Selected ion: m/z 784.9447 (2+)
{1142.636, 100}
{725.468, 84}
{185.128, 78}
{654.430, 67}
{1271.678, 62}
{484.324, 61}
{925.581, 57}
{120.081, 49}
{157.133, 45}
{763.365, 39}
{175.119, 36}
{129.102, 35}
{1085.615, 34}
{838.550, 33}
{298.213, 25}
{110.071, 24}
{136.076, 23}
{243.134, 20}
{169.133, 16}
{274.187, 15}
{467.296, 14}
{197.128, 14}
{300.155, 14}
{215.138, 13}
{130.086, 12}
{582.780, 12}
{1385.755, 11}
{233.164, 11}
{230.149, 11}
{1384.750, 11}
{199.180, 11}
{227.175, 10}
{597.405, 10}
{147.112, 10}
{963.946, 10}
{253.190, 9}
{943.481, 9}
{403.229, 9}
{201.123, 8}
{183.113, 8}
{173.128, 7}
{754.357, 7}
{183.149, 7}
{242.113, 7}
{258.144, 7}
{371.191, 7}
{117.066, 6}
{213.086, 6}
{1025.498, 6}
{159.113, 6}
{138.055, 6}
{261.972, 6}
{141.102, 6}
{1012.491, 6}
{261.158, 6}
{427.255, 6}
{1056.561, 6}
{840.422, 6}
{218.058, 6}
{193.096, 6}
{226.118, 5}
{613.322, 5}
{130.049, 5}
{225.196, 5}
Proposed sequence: ALLEGC[Carbamidomethyl]SLAGLPLVR
Match probability: 99%
PTMs: carbamidomethylation on C6; Calculated mass: 1567.8756 Da; Backbone bonds with an ion: 12 of 14; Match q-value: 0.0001; Organism: Bos taurus; Measured neutral mass: 1567.875 Da; Residues the ladder does not order: A1-L2, P12-L13
Peaks accounted for: 157.13 -> a2, 173.13 -> int. SL-28, 175.12 -> y1, 183.11 -> int. SL-18, 185.13 -> b2, 199.18 -> int. LL-28, 201.12 -> int. SL, 215.14 -> int. LE-28, 218.06 -> int. GC[Carbamidomethyl], 227.18 -> int. LL, 243.13 -> int. LE, 274.19 -> y2, 298.21 -> b3, 300.16 -> int. LEG, 427.26 -> b4, 467.30 -> y4-17, 484.32 -> y4, 597.41 -> y5, 654.43 -> y6, 725.47 -> y7, 838.55 -> y8, 925.58 -> y9, 1085.62 -> y10, 1142.64 -> y11, 1271.68 -> y12, 1384.75 -> y13, 1385.76 -> y13 M+1

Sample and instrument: Sample species: Bos taurus. Conditions of this sample: material: rod outer segment membranes. Protease for the digest: trypsin. Peptides were fragmented with HCD and the spectra were recorded on Orbitrap Exploris 480.